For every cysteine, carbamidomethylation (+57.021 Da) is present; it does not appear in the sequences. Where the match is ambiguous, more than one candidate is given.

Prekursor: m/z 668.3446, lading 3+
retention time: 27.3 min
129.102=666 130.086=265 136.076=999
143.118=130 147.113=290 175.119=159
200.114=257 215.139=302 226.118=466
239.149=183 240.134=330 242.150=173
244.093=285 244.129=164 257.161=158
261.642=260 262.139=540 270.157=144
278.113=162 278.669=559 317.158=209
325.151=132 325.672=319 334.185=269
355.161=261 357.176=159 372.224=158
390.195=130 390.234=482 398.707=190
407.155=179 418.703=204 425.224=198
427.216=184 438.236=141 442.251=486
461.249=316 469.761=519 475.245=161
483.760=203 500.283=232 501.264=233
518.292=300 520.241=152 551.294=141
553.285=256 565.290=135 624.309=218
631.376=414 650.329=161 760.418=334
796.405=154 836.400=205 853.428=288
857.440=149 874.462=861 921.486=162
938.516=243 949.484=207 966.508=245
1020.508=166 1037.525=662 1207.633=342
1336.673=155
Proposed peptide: [+43.0058]-RKNPQEGLYNELQKDK
ID confidence: 99%
Modified residues: carbamylation on the N-terminus
Calculated monoisotopic mass: 2002.0232 Da
Matched intensity: 77%
Backbone bonds with an ion: 14 of 15
From protein: T-cell surface glycoprotein CD3 zeta chain (CD247, P20963)
Protein positions: 103-118
Precursor neutral mass: 2002.012 Da
Order not shown by the fragments: K2-N3
Interpreted peaks:
147.113	y1
262.139	y2
390.234	y3
518.292	y4
631.376	y5
760.418	y6
874.462	y7
1037.525	y8
1207.633	y10
1336.673	y11
200.114	b1
442.251	b3
270.157	b4(2+)
334.185	b5(2+)
796.405	b6
398.707	b6(2+)
853.428	b7
427.216	b7(2+)
966.508	b8
483.760	b8(2+)
565.290	b9(2+)
129.102	y1-18
130.086	y1-17
244.129	y2-18
372.224	y3-18
500.283	y4-18
501.264	y4-17
857.440	y7-17
425.224	b3-17
261.642	b4-17(2+)
325.672	b5-17(2+)
390.195	b6-17(2+)
836.400	b7-17
418.703	b7-17(2+)
949.484	b8-17
475.245	b8-17(2+)
938.516	a8
226.118	int. PQ
242.150	int. LQ
244.093	int. NE
257.161	int. QK
278.113	int. YN
355.161	int. PQE
357.176	int. NEL
407.155	int. YNE
520.241	int. LYNE
136.076	Y immonium

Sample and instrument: organism=Homo sapiens. Sample details: clinical group: histologically normal; time: adult; material: natural killer cells; extract: basic reversed-phase peptide fractionation; method: basic reversed-phase fractionation, LTQ Orbitrap Elite; fraction: 21. Enzymatic digestion was performed using trypsin. The data were collected using HCD fragmentation.